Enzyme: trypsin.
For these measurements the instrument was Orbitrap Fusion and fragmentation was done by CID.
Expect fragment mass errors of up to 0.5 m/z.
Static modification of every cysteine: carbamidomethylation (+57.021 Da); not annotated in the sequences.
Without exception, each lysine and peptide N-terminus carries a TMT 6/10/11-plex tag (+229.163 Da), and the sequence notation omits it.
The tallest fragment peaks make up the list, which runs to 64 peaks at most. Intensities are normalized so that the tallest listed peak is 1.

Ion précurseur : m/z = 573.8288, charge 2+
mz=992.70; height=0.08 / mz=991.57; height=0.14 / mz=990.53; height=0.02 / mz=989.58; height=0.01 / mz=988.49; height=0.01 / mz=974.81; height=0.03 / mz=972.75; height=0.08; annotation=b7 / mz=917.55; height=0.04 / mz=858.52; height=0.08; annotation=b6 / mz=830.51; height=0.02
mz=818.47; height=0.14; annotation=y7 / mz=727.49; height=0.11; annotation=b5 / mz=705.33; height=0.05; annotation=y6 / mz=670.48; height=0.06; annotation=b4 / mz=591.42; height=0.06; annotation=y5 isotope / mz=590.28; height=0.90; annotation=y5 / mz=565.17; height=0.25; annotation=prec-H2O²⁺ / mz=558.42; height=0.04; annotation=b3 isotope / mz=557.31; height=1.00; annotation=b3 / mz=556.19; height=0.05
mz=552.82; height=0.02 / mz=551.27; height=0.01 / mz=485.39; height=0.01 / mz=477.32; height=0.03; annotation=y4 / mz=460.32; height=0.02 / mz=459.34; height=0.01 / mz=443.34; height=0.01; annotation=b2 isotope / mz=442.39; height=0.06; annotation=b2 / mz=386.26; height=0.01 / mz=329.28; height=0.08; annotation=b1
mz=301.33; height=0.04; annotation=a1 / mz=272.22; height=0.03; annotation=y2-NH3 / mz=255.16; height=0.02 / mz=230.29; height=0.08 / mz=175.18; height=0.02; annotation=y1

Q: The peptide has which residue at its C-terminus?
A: Arginine, i.e. R.

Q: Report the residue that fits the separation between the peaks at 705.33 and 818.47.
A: Delta = 113.14; match: leucine or isoleucine (L/I) (residue mass 113.08).

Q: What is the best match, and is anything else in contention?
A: VLDLGMNR
Est. probability: 99%

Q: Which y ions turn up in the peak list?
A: y1, y4, y5, y6 and y7.

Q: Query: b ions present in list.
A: b1, b2, b3, b4, b5, b6 and b7.